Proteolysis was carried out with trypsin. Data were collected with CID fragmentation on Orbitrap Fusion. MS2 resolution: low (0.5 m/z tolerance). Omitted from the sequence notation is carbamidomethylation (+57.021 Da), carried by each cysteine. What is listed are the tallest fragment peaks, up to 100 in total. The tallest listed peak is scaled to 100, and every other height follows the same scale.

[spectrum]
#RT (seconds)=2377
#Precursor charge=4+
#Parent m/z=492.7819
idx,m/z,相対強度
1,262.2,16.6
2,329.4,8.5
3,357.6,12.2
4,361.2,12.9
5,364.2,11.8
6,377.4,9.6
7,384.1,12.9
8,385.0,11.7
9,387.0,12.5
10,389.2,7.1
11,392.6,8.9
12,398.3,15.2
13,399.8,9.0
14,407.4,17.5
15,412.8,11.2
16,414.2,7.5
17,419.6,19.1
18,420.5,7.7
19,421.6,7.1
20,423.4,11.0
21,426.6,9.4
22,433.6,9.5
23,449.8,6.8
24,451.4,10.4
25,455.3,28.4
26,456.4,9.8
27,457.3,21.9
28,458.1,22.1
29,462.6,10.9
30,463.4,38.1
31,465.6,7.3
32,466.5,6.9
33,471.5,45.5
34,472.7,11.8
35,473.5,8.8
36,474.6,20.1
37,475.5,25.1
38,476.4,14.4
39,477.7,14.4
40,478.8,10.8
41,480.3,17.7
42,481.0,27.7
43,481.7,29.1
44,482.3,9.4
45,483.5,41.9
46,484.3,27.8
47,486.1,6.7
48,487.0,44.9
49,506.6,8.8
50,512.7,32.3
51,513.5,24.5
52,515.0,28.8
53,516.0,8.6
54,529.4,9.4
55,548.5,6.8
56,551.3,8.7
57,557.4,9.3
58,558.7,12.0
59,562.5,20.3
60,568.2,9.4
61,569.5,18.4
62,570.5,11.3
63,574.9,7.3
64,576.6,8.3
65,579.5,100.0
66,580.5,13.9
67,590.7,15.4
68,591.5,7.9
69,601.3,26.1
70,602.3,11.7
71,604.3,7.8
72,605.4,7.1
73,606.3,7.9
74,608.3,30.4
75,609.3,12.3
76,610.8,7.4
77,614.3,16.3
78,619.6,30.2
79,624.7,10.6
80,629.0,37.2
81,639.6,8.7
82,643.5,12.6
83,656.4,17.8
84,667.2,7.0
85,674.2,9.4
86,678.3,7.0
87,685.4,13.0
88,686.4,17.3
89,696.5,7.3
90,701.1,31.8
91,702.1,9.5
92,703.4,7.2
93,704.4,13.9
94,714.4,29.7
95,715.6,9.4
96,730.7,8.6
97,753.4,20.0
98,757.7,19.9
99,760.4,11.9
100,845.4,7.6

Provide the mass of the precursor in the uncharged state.
Evaluating 4 × (m/z − 1.00728) gives 1967.098 Da.

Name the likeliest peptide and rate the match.
#1 RLVRVEGDVVGGYLHGNK	firm

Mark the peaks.
455.3 is y4, 568.2 is y5, 845.4 is y8, 753.4 is b6, 463.4 is b8^2, 512.7 is b9^2, 562.5 is b10^2, 619.6 is b12^2, 701.1 is b13^2, 608.3 is y12^2 or b17^3, 456.4 is y4 M+1

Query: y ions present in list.
y4, y5 and y8.

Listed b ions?
b6, b8, b9, b10, b12 and b13.

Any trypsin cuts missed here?
Count: 2. Location: after R1 and R4.

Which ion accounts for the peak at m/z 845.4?
The identity of the m/z 845.4 peak is y8: the last 8 residues (GGYLHGNK), charge 1+.